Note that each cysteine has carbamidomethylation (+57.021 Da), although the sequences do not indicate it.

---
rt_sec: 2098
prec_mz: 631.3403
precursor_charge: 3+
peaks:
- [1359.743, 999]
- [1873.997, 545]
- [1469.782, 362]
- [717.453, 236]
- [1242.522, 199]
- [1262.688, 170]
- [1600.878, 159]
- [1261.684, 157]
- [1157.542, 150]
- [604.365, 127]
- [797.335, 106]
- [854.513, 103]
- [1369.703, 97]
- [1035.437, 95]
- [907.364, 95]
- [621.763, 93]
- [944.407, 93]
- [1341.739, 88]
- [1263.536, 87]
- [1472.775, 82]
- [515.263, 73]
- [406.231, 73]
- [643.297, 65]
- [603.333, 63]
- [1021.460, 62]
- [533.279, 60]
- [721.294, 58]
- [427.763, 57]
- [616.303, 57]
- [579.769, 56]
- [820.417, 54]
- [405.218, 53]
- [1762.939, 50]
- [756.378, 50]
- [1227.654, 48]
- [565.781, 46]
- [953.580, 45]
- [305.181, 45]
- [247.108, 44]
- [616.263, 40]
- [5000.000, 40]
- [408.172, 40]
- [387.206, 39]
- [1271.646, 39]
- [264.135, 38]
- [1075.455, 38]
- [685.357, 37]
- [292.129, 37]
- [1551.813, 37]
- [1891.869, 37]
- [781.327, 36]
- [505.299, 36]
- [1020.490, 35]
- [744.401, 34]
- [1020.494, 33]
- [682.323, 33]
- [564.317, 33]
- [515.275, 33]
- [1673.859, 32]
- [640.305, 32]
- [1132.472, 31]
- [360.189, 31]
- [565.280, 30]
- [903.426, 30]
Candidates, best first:
#1 QYIQPGHDVHIVVTSAK, 99%
Modified residues: none
Share of listed intensity explained: 57%
Source protein: Uncharacterized protein (XAT740_LOCUS8092, A0A813ZP92)
Residues: 393-409
Observed mass: 1890.999 Da
Peaks accounted for: a2 at 264.135; b2 at 292.129; y3 at 305.181; b3-H2O at 387.206; b3 at 405.218; y4 at 406.231; y8++ at 427.763; y5 at 505.299; b4-H2O at 515.263; b4 at 533.279; b10-NH3++ at 579.769; y11++ at 603.333; y6 at 604.365; int PGHDVH at 643.297; b12-H2O++ at 685.357; y7 at 717.453; y14++ at 744.401; y8 at 854.513; y9 at 953.580; b9-H2O at 1020.490; b9-NH3 at 1021.460; b10-H2O at 1157.542; y12 at 1262.688; y13-H2O at 1341.739; y13 at 1359.743; b12-H2O at 1369.703; b13-NH3 at 1469.782; y15 at 1600.878

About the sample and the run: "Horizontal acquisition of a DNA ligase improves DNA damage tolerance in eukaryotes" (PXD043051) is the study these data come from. Taxonomy: Adineta vaga. Recorded for this sample: material: whole animal soluble protein extract. The protease here was trypsin. These spectra were measured on timsTOF Pro.